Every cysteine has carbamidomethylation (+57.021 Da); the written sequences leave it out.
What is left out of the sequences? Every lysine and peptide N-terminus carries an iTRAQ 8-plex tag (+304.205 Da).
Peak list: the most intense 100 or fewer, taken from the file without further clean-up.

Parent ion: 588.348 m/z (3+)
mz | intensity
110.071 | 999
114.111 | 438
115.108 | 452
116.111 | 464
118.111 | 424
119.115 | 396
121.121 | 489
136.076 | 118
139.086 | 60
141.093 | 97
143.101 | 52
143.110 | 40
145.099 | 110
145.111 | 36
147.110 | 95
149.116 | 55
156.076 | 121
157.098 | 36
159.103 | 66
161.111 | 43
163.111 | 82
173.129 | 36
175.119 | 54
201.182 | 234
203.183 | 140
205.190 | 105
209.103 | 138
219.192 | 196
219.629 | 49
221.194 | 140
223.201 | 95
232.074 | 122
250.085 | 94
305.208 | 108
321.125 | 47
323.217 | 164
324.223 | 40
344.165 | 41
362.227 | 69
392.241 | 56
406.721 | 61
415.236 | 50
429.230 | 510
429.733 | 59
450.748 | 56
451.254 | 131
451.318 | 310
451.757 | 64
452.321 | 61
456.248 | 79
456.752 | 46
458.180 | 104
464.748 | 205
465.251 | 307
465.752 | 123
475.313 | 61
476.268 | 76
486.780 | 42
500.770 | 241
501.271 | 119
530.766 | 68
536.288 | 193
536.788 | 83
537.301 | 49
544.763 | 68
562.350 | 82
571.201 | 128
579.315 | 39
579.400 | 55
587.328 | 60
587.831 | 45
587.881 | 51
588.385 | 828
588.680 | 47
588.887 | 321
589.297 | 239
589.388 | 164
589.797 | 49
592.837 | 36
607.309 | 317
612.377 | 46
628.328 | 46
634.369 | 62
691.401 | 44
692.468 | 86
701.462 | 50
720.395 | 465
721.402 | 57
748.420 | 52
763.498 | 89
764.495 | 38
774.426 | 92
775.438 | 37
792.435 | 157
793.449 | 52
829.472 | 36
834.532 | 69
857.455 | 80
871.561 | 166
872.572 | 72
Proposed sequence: SIEGTHAALQK
Certainty: 99%
Modified residues: only the fixed ones | Chemical formula: C63[13C]14H131N21[15N]2O23 | Calculated monoisotopic mass: 1762.0199 Da | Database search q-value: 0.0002 | Protein match: ER membrane protein complex subunit 4 (C7M84_011929, A0A3R7M8D2) | Location: 111-121 | Species: Penaeus vannamei | Neutral mass: 1762.022 Da | Residues the ladder does not order: I2-E3
Fragment matches: 110.071 (immonium H) | 114.111 (tag reporter) | 115.108 (tag reporter) | 116.111 (tag reporter) | 118.111 (tag reporter) | 119.115 (tag reporter) | 121.121 (tag reporter) | 392.241 (b1) | 451.318 (y1) | 452.321 (y1 isotope) | 456.248 (b6-H2O++) | 456.752 (b6-H2O++ isotope) | 465.251 (b6++) | 465.752 (b6++ isotope) | 500.770 (b7++) | 501.271 (b7++ isotope) | 536.288 (b8++) | 536.788 (b8++ isotope) | 562.350 (y2-NH3) | 592.837 (b9++) | 634.369 (b3) | 691.401 (b4) | 692.468 (y3) | 763.498 (y4) | 764.495 (y4 isotope) | 774.426 (b5-H2O) | 792.435 (b5) | 834.532 (y5)

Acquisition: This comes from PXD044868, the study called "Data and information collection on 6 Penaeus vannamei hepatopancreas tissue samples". The sample derives from Penaeus vannamei. Recorded for this sample: material: hepatopancreas; treatment: white spot syndrome virus infection; time: 12 h post infection. The proteins underwent trypsin digestion. Mass spectrometer used: Q Exactive HF.